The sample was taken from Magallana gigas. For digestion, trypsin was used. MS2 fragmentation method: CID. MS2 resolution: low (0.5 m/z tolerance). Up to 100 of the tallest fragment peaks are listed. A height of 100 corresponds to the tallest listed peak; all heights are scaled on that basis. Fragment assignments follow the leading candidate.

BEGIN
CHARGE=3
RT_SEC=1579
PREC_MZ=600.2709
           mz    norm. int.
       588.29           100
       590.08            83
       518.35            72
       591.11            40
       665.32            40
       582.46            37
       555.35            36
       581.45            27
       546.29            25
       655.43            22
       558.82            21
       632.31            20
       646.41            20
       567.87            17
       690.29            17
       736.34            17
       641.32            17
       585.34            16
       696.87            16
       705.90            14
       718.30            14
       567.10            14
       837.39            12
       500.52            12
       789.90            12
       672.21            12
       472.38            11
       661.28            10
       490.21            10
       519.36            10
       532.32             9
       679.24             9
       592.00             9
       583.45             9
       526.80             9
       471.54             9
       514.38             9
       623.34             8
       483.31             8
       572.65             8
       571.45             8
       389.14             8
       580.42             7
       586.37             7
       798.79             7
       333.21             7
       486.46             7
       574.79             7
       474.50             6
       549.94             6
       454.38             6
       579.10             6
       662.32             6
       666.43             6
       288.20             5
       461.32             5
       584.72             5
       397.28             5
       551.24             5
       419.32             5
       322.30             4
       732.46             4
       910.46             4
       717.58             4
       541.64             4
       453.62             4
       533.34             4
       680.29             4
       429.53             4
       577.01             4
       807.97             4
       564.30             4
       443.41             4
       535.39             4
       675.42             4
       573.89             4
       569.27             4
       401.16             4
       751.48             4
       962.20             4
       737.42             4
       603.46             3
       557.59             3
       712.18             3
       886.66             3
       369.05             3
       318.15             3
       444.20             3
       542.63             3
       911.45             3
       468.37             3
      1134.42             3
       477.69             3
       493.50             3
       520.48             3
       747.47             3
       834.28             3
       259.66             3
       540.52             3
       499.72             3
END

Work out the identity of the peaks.
318.15 (b_3), 389.14 (b_4), 483.31 (y_8²⁺), 490.21 (b_5), 518.35 (y_4), 519.36 (y_4 isotope), 526.80 (y_9²⁺), 532.32 (b_11²⁺), 546.29 (y_10-H2O²⁺), 555.35 (y_10²⁺), 558.82 (b_12-H2O²⁺), 567.87 (b_12²⁺), 585.34 (b_6-H2O), 586.37 (b_6-H2O isotope), 632.31 (b_13-H2O²⁺), 641.32 (b_13²⁺), 646.41 (y_12-H2O²⁺), 655.43 (y_12²⁺), 665.32 (y_5), 666.43 (y_5 isotope), 672.21 (b_7-H2O), 690.29 (b_7), 696.87 (y_13-H2O²⁺), 705.90 (y_13²⁺), 718.30 (y_6-H2O), 736.34 (y_6), 737.42 (y_6 isotope), 789.90 (y_15-H2O²⁺), 834.28 (b_9), 837.39 (y_7), 1134.42 (b_12)

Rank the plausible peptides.
SDDATLSGSQTAM[Oxidation]PVM[Oxidation]R
Conf.: 99%

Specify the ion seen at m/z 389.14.
m/z 389.14, ion b_4, the first 4 residues (SDDA), charge 1+.

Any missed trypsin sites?
There are none.

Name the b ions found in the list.
b3, b4, b5, b7, b9, b11, b12 and b13.